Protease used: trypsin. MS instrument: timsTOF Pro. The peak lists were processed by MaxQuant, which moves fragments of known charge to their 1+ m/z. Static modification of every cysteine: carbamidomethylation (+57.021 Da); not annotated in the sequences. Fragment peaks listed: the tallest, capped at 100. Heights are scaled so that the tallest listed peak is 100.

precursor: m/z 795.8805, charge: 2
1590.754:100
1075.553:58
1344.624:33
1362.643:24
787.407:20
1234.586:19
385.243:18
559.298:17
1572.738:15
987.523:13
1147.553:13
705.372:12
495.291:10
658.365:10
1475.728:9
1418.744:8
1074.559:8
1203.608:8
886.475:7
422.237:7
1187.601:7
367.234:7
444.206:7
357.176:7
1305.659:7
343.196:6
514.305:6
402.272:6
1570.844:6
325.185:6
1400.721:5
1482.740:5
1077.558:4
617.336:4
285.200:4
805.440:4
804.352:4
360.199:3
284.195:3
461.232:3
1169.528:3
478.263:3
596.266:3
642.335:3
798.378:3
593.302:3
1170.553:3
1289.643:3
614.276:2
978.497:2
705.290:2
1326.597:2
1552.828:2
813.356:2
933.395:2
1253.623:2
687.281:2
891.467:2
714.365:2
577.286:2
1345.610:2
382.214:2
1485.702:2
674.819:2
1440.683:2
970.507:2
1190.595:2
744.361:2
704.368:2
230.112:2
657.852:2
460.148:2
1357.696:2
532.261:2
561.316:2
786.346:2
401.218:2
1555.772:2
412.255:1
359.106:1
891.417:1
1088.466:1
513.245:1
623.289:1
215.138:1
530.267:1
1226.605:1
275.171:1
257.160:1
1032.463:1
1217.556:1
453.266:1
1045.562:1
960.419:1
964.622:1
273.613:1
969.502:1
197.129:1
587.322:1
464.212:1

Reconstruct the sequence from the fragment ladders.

The 2+ precursor at m/z 795.8805 corresponds to a neutral mass of 1589.746 Da.

The y ions, taken from the C-terminus, build up from water plus a proton (19.018):
y2 275.171: +256.153 = a gap that may be K + Q (this step gives no order)
y3 422.237: +147.066 = F
y4 559.298: +137.061 = H
y5 658.365: +99.067 = V
y6 787.407: +129.042 = E
y7 886.475: +99.068 = V
y8 987.523: +101.048 = T
y9 1147.553: +160.030 = C(+57.02)
y10 1234.586: +87.033 = S
y11 1362.643: +128.057 = Q
y12 1475.728: +113.085 = L/I
The gap from the last y ion to the whole peptide (MH+) is 115.03, which corresponds to D

b-ion ladder, read starting at the N-terminus, from a single proton (1.007):
b? 357.176: +356.169 = a gap that this step does not resolve
b? 444.206: +87.030 = S
b? 705.290: +261.084 = a gap that may be C(+57.02) + T, or M(+15.99) + N (this step gives no order)
b? 804.352: +99.062 = V
b? 933.395: +129.043 = E
b? 1032.463: +99.068 = V
b? 1169.528: +137.065 = H
Between the last b ion and the whole peptide (MH+ - H2O): 403.22 = a gap that this step does not resolve

These singly charged ions give only part of the sequence: DLQSCTVEVHF[256.153]. Leu and Ile weigh the same, so both are written L.

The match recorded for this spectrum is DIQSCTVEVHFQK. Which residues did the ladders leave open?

256.153 = QK (calculated 256.154)
Whole peptide: calculated 1589.751 Da, measured 1589.746.

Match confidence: 99%
Fragment assignments:
- p, 1590.754
- y11-H2O, 1344.624
- y11, 1362.643
- y6, 787.407
- y10, 1234.586
- y4, 559.298
- y8, 987.523
- y9, 1147.553
- y5, 658.365
- y12, 1475.728
- y7, 886.475
- y3, 422.237
- b4, 444.206
- b3, 357.176
- b7, 804.352
- b10, 1169.528
- b6, 705.290
- b8, 933.395
- b6-H2O, 687.281
- y11-NH3, 1345.610
- b7-H2O, 786.346
- internal EVHF, 513.245
- y2, 275.171
- y2-H2O, 257.160
- b9, 1032.463
- y10-NH3, 1217.556